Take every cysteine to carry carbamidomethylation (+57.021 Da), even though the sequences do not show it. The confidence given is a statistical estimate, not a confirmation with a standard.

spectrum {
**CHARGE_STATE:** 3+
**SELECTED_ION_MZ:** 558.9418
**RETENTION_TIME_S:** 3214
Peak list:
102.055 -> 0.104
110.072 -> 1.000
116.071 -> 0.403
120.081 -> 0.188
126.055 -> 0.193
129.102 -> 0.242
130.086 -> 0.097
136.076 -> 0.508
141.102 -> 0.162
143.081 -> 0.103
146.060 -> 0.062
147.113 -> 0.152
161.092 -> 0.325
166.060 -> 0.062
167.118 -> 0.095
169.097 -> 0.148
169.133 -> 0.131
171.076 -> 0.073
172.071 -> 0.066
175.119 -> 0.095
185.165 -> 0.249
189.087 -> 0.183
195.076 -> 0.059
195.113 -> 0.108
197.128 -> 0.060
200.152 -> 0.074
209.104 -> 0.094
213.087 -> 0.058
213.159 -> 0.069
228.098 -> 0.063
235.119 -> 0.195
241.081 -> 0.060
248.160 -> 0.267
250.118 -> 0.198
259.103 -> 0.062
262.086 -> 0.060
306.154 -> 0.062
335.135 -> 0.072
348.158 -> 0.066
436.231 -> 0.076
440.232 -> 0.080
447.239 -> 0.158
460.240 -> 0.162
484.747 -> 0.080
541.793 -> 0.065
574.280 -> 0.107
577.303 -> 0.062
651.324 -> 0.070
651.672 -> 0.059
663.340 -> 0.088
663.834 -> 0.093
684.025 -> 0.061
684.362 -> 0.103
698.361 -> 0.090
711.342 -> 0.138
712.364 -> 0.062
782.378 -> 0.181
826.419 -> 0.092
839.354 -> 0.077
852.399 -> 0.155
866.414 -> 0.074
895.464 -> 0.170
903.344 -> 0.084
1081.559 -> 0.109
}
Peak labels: {"147.113": "y(1)", "248.160": "y(2)", "460.240": "y(4)", "574.280": "y(5)", "711.342": "y(6)", "782.378": "y(7)", "895.464": "y(8)", "1081.559": "y(10)", "189.087": "b(2)", "129.102": "y(1)-H2O", "130.086": "y(1)-NH3", "116.071": "y(2)-NH3^2+", "171.076": "b(2)-H2O", "228.098": "b(3)-H2O", "161.092": "a(2)", "172.071": "int(GN)", "185.165": "int(VI-CO)", "209.104": "int(AH)", "213.087": "int(PD)", "213.159": "int(VI)", "259.103": "int(SGN)", "335.135": "int(GNY)", "436.231": "int(IAHN)", "110.072": "H immonium", "136.076": "Y immonium"}
Sequence: TSGNYASVIAHNPDTK
Match confidence: 99%
Could also be: none
Modifications: none; Molecular formula: C71H111N21O26; Matched intensity: 56%; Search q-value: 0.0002; Measured neutral mass: 1673.804 Da; Residues whose order the peaks leave open: T1-S2, G3-A6, S7-V8, P13-D14

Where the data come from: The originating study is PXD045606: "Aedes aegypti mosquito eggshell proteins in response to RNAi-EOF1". The sample was prepared from Aedes aegypti aegypti. Sample details: material: eggshell from mature ovarian follicles; extract: 6 M guanidine hydrochloride extraction, gel band; time: 4 days after blood meal. The enzyme used for digestion was trypsin. Spectra from Q Exactive Plus.